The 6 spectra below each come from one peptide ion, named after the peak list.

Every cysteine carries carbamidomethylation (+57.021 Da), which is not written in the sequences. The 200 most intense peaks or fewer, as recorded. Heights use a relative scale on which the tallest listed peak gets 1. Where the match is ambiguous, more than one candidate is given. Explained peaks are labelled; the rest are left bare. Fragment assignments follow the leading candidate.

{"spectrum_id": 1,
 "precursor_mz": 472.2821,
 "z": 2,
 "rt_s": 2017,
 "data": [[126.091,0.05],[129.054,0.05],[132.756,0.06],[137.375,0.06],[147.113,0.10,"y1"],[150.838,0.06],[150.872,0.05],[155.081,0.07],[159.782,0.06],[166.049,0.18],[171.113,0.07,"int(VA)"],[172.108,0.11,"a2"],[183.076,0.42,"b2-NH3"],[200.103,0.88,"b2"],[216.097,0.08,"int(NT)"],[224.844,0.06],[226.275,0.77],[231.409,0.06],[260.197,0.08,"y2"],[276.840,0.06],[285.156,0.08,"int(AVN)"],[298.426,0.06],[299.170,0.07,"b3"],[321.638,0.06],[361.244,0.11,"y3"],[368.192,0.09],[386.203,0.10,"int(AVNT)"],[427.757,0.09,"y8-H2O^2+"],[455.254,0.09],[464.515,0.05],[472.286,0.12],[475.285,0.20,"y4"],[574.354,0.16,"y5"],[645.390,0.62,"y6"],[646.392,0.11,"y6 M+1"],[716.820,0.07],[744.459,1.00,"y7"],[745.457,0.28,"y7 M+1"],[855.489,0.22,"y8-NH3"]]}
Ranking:
- AQVAVNTLK | 0.99
Chemical formula: C41H74N12O13 | Share of listed intensity explained: 69% | Backbone bonds with an ion: 7 of 8

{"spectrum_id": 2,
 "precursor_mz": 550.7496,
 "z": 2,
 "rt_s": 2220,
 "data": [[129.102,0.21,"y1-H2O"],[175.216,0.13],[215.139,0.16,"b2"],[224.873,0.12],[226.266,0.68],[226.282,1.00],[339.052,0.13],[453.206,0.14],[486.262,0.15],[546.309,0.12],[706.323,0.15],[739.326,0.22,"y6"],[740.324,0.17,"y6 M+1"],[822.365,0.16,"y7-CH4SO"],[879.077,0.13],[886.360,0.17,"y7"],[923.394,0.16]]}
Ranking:
- LTM(ox)DFDTNK | 0.90
Chemical formula: C46H73N11O18S | Share of listed intensity explained: 27% | Backbone bonds with an ion: 2 of 8

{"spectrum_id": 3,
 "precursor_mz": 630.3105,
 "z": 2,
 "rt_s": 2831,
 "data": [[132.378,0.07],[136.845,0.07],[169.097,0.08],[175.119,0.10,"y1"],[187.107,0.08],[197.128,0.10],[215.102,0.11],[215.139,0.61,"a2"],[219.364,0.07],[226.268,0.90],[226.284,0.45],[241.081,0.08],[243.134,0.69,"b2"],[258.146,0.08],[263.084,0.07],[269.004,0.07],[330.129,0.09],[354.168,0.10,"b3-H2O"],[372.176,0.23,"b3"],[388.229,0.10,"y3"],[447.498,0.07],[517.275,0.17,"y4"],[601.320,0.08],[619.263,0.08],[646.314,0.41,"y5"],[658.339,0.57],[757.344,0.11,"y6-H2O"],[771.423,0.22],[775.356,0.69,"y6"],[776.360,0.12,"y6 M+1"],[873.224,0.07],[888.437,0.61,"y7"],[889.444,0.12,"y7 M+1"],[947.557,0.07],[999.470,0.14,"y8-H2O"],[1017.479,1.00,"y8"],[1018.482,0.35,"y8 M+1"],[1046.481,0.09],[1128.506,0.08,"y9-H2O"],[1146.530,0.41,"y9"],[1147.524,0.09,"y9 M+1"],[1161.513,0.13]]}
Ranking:
- IEELEEENVR | 0.99
Chemical formula: C52H86N14O22 | Share of listed intensity explained: 62% | Backbone bonds with an ion: 8 of 9

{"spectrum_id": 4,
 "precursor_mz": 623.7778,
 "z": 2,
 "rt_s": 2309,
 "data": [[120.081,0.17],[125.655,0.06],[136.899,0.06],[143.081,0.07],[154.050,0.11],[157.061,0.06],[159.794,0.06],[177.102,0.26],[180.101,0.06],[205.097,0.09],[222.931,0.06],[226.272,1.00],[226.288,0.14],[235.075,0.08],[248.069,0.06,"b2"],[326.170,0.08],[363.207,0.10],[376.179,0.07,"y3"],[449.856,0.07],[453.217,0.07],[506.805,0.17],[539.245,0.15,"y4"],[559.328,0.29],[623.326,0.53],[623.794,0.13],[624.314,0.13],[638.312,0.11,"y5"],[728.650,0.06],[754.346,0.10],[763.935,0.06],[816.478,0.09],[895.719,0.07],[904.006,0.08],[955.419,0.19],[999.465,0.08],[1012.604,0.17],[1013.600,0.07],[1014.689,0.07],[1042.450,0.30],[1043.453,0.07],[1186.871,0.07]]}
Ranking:
- SCTM(ox)LVYNDK | 0.90
Chemical formula: C51H83N13O19S2 | Share of listed intensity explained: 7% | Backbone bonds with an ion: 4 of 9

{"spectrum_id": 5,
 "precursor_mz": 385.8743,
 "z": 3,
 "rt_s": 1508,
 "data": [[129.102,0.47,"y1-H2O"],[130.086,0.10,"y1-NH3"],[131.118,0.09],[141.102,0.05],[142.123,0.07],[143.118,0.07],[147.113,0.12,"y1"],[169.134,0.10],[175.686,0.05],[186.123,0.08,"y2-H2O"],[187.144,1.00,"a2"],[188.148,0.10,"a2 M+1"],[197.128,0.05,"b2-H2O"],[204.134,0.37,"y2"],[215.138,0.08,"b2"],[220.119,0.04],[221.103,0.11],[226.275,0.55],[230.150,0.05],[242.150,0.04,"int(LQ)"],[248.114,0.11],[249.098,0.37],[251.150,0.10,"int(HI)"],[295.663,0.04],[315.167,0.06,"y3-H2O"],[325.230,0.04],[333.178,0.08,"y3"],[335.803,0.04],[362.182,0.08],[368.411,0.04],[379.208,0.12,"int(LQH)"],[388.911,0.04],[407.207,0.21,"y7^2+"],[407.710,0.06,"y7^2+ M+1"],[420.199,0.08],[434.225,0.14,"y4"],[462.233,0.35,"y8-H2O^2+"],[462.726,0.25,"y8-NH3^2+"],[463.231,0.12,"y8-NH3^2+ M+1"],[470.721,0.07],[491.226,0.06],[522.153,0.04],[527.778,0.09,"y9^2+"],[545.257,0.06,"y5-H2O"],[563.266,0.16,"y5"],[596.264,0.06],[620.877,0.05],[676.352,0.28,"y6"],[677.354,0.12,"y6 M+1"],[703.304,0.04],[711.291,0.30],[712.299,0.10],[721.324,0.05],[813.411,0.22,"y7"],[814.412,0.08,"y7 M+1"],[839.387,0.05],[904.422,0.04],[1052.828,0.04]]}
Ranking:
- TLQHIETEGK | 0.90
Chemical formula: C49H82N14O18 | Share of listed intensity explained: 63% | Backbone bonds with an ion: 9 of 9

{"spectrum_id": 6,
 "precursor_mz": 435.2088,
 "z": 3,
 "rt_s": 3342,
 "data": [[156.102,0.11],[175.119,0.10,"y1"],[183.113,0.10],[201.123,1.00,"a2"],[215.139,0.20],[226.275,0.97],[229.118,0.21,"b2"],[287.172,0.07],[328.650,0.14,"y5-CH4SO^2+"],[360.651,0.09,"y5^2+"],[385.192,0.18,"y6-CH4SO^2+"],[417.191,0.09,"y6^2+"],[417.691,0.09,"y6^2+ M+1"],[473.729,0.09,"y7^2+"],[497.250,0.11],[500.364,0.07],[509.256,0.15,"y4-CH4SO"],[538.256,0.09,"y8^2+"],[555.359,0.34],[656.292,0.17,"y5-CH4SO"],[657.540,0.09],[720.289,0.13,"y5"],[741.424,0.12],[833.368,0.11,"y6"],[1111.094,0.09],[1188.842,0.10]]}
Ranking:
- DLELLM(ox)M(ox)HNR | 0.99
Chemical formula: C53H90N16O18S2 | Share of listed intensity explained: 52% | Backbone bonds with an ion: 5 of 9

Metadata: Species listed for the study: Synechocystis sp. PCC 6803 and Chlamydomonas reinhardtii. Sample conditions: extract: co-immunoprecipitation eluate, in-gel trypsin digest. Proteins were subjected to digestion with trypsin. Ions fragmented via HCD.